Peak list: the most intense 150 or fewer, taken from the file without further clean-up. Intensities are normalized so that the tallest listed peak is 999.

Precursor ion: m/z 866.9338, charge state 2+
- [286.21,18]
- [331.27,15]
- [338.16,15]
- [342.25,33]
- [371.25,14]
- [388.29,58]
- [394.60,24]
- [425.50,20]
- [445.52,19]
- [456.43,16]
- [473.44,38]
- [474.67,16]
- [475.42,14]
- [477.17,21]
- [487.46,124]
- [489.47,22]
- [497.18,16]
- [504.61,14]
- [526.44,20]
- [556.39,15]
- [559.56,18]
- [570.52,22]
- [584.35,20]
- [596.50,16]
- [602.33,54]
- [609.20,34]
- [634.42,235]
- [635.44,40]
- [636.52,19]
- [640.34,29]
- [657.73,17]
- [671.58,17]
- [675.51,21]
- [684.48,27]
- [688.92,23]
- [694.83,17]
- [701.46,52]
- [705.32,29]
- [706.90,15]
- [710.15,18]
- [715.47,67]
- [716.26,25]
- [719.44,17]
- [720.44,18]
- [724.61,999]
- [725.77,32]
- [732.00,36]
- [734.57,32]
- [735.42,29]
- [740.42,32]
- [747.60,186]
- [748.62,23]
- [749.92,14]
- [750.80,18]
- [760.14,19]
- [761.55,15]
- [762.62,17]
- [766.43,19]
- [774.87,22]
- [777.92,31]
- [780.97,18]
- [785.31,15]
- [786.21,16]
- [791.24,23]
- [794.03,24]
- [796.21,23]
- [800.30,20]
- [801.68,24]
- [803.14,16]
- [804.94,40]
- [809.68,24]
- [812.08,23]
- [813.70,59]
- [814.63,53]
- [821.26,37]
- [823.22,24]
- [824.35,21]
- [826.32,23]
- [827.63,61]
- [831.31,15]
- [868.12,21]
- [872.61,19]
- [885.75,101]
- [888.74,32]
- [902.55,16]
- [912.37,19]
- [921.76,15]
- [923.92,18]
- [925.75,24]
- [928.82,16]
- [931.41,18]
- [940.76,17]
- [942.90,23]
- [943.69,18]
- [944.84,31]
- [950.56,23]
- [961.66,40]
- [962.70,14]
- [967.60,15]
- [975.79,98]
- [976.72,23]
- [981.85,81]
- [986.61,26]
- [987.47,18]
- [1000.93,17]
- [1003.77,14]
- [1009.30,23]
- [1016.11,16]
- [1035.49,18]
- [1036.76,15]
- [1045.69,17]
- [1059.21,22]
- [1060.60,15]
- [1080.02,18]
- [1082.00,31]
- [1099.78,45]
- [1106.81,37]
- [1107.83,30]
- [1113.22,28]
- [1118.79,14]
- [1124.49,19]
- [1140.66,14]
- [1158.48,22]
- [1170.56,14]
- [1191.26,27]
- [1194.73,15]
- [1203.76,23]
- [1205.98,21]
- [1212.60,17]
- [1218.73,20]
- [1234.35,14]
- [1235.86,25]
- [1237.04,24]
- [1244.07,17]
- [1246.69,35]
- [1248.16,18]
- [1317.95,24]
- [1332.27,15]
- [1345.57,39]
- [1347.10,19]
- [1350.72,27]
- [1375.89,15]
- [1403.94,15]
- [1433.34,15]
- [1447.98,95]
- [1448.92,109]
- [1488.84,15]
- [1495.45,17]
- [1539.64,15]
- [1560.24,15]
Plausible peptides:
#1 DGIPDEMEVLFVGGVR (99%)
PTMs: none
Chemical formula: C76H121N19O25S
Calculated monoisotopic mass: 1731.8502 Da
Mass error: +1.7 ppm
Matched intensity: 41%
Neutral mass: 1731.853 Da
Stretches of unproven order: D1-I3, E8-V9, G13-R16
Peak identities:
388.29  y4
487.46  y5
634.42  y6
635.44  y6 isotope
724.61  y13++
740.42  b7-H2O
747.60  y7
748.62  y7 isotope
975.79  y9
976.72  y9 isotope
986.61  b9
987.47  b9 isotope
1099.78  b10
1106.81  y10
1107.83  y10 isotope
1235.86  y11
1237.04  y11 isotope
1246.69  b11
1350.72  y12
1447.98  y13

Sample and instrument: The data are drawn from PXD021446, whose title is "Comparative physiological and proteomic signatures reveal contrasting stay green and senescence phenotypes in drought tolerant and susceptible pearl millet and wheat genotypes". Species in the dataset: Triticum aestivum and [Pennisetum] glaucum subsp. monodii. Recorded for this sample: extract: total protein, SDS-PAGE pre-fractionated, in-gel tryptic digest. Peptides were produced with trypsin as the protease. Setup: LTQ Orbitrap Elite, CID. Fragments were measured at unit resolution, so match them within 0.5 m/z.